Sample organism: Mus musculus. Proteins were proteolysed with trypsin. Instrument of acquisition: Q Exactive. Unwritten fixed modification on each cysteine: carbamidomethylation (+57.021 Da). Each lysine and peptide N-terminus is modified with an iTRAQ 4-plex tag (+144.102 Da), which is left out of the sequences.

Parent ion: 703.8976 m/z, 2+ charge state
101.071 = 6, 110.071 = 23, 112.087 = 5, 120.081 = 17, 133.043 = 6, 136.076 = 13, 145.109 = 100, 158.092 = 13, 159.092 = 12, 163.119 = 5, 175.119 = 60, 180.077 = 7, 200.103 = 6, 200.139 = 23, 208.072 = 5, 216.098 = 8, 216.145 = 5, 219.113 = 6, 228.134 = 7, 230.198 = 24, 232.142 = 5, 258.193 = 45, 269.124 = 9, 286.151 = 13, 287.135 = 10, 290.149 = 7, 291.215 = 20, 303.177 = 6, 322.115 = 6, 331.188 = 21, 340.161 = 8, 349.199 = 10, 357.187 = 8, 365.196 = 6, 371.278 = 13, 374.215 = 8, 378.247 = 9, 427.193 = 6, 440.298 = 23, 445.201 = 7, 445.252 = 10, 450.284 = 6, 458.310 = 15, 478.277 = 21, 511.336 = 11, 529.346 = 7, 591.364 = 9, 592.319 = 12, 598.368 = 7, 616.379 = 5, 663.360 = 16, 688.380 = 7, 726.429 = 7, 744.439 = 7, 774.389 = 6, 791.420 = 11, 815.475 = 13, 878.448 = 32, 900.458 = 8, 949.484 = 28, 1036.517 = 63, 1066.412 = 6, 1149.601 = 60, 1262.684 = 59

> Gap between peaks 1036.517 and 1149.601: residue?
The residue mass of leucine or isoleucine (L/I) is 113.084, which matches the gap of 113.084.

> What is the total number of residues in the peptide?
Its length is 12 residues.

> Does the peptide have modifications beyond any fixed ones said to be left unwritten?
Nope.

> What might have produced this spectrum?
* LLSASQAFAAQR | confident

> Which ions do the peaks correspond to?
175.119 (y1 +R) | 303.177 (y2 +Q) | 374.215 (y3 +A) | 445.252 (y4 +A) | 592.319 (y5 +F) | 663.360 (y6 +A) | 791.420 (y7 +Q) | 878.448 (y8 +S) | 949.484 (y9 +A) | 1036.517 (y10 +S) | 1149.601 (y11 +L) | 258.193 (b1 +L) | 371.278 (b2 +L) | 458.310 (b3 +S) | 529.346 (b4 +A) | 616.379 (b5 +S) | 744.439 (b6 +Q) | 815.475 (b7 +A) | 158.092 (y1-NH3) | 286.151 (y2-NH3) | 357.187 (y3-NH3) | 774.389 (y7-NH3) | 440.298 (b3-H2O) | 511.336 (b4-H2O) | 598.368 (b5-H2O) | 726.429 (b6-H2O) | 230.198 (a1) | 200.103 (QA internal) | 216.098 (SQ internal) | 219.113 (AF internal) | 269.124 (ASQ-H2O internal) | 287.135 (ASQ internal) | 290.149 (AFA internal) | 101.071 (imm. Q) | 112.087 (imm. R-NH3) | 120.081 (imm. F) | 145.109 (cleaved tag)

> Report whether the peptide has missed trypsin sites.
None present.